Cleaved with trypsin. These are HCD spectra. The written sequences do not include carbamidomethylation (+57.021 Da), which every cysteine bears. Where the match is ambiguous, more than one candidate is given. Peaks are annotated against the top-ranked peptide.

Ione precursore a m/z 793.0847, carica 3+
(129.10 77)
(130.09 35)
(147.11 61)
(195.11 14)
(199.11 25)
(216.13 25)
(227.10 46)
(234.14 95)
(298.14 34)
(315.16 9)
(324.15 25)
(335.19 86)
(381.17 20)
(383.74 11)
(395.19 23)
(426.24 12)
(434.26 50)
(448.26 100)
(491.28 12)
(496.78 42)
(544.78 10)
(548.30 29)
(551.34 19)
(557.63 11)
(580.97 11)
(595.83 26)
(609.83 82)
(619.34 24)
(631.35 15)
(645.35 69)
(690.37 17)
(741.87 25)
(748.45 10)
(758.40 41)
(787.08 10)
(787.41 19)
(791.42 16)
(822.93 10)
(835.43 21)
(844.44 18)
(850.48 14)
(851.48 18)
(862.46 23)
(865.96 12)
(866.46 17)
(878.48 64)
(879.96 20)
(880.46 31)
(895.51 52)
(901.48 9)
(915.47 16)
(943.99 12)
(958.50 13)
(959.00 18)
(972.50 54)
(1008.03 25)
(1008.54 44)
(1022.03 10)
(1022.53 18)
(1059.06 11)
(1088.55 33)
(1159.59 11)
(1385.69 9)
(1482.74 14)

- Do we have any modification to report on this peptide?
  No, nothing to report.

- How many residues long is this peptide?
  A total of 24 residues.

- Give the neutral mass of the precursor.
  Multiplying (m/z − 1.00728) by 3 gives a neutral mass of 2376.232 Da.

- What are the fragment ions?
  147.11 [y1 +K]; 234.14 [y2 +S]; 335.19 [y3 +T]; 434.26 [y4 +V]; 491.28 [y5 +G]; 548.30 [y6 +G]; 619.34 [y7 +A]; 690.37 [y8 +A]; 791.42 [y9 +T]; 862.46 [y10 +A]; 1088.55 [y12 +PE]; 544.78 [y12^2+]; 1159.59 [y13 +A]; 1385.69 [y15 +PE]; 1482.74 [y16 +P]; 741.87 [y16^2+]; 383.74 [b7^2+]; 895.51 [b8 +E]; 448.26 [b8^2+]; 496.78 [b9^2+ +P]; 609.83 [b11^2+ +PE]; 645.35 [b12^2+ +A]; 758.40 [b14^2+ +PE]; 844.44 [b16^2+ +AT]; 879.96 [b17^2+ +A]; 915.47 [b18^2+ +A]; 943.99 [b19^2+ +G]; 972.50 [b20^2+ +G]; 1022.03 [b21^2+ +V]; 129.10 [y1-18]; 130.09 [y1-17]; 216.13 [y2-18]; 551.34 [b5-17]; 748.45 [b7-18]; 878.48 [b8-17]; 835.43 [b16-18^2+]; 787.08 [p-18^3+]; 787.41 [p-17^3+]; 195.11 [int(PP)]; 199.11 [int(PT)]; 227.10 [int(EP)]; 298.14 [int(PEA)]; 315.16 [int(ATAA)]; 324.15 [int(EPP)]; 395.19 [int(PPEA)]; 880.46 [b17^2+ iso1]; 1022.53 [b21^2+ iso1]

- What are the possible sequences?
  RIRAAPTEPPEAPEATAAGGVTSK
Probability: 0.99

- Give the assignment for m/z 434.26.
  Ion: y4. m/z: 434.26. Corresponds to the last 4 residues (VTSK), charge 1+.

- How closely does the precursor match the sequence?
  Taking 793.0872 as the calculated m/z, the error equals -3.1 ppm.

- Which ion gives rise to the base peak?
  The ion b8^2+ gives the peak at m/z 448.26; it corresponds to the first 8 residues (RIRAAPTE), charge 2+.